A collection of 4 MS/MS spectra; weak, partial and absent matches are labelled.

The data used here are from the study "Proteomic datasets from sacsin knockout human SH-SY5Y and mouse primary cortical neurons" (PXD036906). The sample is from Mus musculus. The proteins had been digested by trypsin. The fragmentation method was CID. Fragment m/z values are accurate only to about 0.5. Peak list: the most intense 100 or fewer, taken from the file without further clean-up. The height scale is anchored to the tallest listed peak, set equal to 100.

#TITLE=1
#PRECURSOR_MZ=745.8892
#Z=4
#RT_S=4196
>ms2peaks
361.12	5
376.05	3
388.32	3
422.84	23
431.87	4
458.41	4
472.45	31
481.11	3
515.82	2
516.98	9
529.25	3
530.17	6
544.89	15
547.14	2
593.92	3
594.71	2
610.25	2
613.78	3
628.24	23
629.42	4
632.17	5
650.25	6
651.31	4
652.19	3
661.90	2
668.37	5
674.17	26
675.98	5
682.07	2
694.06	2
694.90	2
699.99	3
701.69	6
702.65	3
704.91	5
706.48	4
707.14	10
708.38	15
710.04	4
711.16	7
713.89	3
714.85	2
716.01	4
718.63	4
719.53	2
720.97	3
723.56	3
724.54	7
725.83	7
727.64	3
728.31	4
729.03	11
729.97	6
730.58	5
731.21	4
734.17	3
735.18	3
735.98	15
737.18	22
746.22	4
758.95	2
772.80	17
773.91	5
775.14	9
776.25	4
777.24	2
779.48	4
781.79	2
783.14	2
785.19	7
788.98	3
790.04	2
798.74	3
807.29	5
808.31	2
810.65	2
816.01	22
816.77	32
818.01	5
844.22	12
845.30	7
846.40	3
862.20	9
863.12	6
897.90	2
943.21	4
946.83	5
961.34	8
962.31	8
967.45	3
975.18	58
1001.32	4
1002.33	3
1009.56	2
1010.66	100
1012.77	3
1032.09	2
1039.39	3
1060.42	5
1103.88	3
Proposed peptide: [TMT6plex]-VVTVFSVAD[Dehydrated]GYSENNVFYGHHAK[TMT6plex] (0.60); or [TMT6plex]-VVTVFSVADGYS[Dehydrated]ENNVFYGHHAK[TMT6plex] (0.25)
The site of the modification is ambiguous.
Measured neutral mass: 2979.528 Da
Fragment annotation (first sequence): 376.05 -> y1, 544.89 -> y7^2+ or y12^3+, 628.24 -> b4, 629.42 -> b4 isotope, 674.17 -> y16^3+, 707.14 -> y17^3+, 708.38 -> y10^2+, 735.98 -> y18^3+, 772.80 -> y11^2+, 775.14 -> b5, 776.25 -> b5 isotope, 816.77 -> y12^2+, 844.22 -> b6-H2O, 845.30 -> b6-H2O isotope, 862.20 -> b6, 863.12 -> b6 isotope, 961.34 -> b7, 975.18 -> y15^2+, 1010.66 -> y16^2+

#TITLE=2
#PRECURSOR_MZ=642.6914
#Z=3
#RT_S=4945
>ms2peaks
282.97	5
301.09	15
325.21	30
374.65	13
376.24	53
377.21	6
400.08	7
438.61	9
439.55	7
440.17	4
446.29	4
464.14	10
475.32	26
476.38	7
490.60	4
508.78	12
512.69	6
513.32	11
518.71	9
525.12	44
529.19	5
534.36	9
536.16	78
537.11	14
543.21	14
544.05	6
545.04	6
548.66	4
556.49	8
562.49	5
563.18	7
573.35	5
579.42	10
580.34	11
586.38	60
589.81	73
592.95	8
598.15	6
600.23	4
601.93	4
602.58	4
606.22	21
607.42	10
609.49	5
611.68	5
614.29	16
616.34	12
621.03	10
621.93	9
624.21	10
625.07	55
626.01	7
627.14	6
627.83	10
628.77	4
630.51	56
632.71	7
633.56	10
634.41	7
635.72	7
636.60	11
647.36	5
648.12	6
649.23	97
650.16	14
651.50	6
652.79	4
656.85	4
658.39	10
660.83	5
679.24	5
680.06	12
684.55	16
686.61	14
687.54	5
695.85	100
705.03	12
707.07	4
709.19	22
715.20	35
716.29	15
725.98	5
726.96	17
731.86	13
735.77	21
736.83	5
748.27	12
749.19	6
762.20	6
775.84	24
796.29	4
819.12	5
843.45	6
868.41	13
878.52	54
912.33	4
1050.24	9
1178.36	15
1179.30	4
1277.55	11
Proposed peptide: [TMT6plex]-ALMGLYN[Deamidated]GQVLC[Carbamidomethyl]K[TMT6plex] (0.98)
Bond coverage: 8 of 12
Protein's organism: Mus musculus
Measured neutral mass: 1925.052 Da
Fragment annotation: 301.09 -> b1, 325.21 -> y3^2+, 374.65 -> y4^2+, 376.24 -> y1, 377.21 -> y1 isotope, 438.61 -> y5^2+, 525.12 -> y7^2+, 536.16 -> y2, 537.11 -> y2 isotope, 589.81 -> b9^2+, 606.22 -> y8^2+, 630.51 -> b10-H2O^2+, 636.60 -> p-H2O^3+, 649.23 -> y3, 650.16 -> y3 isotope, 695.85 -> b11^2+, 715.20 -> b5, 716.29 -> b5 isotope, 748.27 -> y4, 749.19 -> y4 isotope, 775.84 -> b12^2+, 878.52 -> b6, 1050.24 -> b8, 1178.36 -> b9, 1179.30 -> b9 isotope, 1277.55 -> b10

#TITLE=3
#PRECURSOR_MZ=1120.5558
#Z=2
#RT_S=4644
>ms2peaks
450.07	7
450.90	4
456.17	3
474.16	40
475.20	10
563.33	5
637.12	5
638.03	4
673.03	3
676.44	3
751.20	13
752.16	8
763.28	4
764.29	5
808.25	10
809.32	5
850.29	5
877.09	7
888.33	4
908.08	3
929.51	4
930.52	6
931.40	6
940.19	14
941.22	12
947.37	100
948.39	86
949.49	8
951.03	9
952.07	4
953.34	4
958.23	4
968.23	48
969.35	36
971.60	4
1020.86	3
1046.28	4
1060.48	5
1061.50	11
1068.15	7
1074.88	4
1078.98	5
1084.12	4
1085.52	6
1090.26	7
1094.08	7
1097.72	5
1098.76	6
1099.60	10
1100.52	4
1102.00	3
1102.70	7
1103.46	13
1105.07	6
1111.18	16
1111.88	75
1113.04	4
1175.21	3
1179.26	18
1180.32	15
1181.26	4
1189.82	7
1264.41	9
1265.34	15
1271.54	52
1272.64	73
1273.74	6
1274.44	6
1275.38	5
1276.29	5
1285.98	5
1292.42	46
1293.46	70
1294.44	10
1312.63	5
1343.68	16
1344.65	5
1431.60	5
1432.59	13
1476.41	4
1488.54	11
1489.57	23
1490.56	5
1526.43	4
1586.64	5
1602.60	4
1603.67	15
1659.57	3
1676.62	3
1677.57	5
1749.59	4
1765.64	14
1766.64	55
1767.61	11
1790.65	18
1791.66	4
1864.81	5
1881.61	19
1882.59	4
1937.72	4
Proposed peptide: [TMT6plex]-EDYNGC[Carbamidomethyl]PN[Deamidated]IPSSLIFQR (0.75); or [TMT6plex]-EDYN[Deamidated]GC[Carbamidomethyl]PNIPSSLIFQR (0.15)
Protein's organism: Mus musculus
Measured neutral mass: 2239.097 Da
Fragment annotation (first sequence): 450.07 -> y3, 456.17 -> b2-H2O, 474.16 -> b2 or y8^2+, 637.12 -> b3, 751.20 -> b4, 752.16 -> b4 isotope, 763.28 -> y6, 808.25 -> b5, 809.32 -> b5 isotope, 850.29 -> y7, 940.19 -> a6, 947.37 -> y8, 968.23 -> b6, 969.35 -> b6 isotope, 1060.48 -> y9, 1111.88 -> p-H2O^2+, 1272.64 -> y11, 1273.74 -> y11 isotope, 1293.46 -> b9, 1294.44 -> b9 isotope, 1432.59 -> y12, 1489.57 -> y13, 1490.56 -> y13 isotope, 1586.64 -> y14-NH3, 1603.67 -> y14, 1659.57 -> b13-H2O, 1677.57 -> b13, 1749.59 -> y15-NH3, 1766.64 -> y15, 1767.61 -> y15 isotope, 1790.65 -> b14, 1791.66 -> b14 isotope, 1881.61 -> y16, 1882.59 -> y16 isotope, 1937.72 -> b15

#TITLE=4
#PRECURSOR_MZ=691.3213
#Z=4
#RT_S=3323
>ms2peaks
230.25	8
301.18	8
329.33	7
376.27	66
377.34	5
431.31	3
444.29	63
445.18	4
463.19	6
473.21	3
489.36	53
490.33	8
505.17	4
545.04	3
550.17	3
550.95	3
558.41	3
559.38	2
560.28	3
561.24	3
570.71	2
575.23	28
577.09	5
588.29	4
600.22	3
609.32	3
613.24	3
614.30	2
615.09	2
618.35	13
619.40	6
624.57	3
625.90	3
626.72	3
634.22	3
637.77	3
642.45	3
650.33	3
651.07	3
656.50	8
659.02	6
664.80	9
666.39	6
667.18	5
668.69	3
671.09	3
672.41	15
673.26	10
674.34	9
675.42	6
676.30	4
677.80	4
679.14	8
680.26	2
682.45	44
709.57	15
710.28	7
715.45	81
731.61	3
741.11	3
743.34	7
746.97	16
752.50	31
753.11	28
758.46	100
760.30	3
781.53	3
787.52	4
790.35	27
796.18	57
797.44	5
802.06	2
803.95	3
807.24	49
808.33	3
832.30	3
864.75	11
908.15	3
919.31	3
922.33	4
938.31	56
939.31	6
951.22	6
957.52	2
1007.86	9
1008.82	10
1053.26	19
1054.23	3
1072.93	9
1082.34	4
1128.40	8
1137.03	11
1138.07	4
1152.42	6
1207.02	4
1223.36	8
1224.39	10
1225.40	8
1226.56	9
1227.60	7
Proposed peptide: [TMT6plex]-DC[Carbamidomethyl]ELENQETHDQDGNEELK[TMT6plex] via the M+1 peak (0.98)
Bond coverage: 9 of 18
Protein's organism: Mus musculus
Measured neutral mass: 2761.256 Da (M+1 peak)
Fragment annotation: 376.27 -> y1, 377.34 -> y1 isotope, 489.36 -> y2, 490.33 -> y2 isotope, 505.17 -> b2, 618.35 -> y3, 619.40 -> y3 isotope, 634.22 -> b3, 672.41 -> y15^3+, 743.34 -> b10^2+, 753.11 -> y17^3+, 864.75 -> b12^2+, 922.33 -> b13^2+, 1007.86 -> b15^2+ or y15^2+, 1072.93 -> b16^2+, 1137.03 -> b17^2+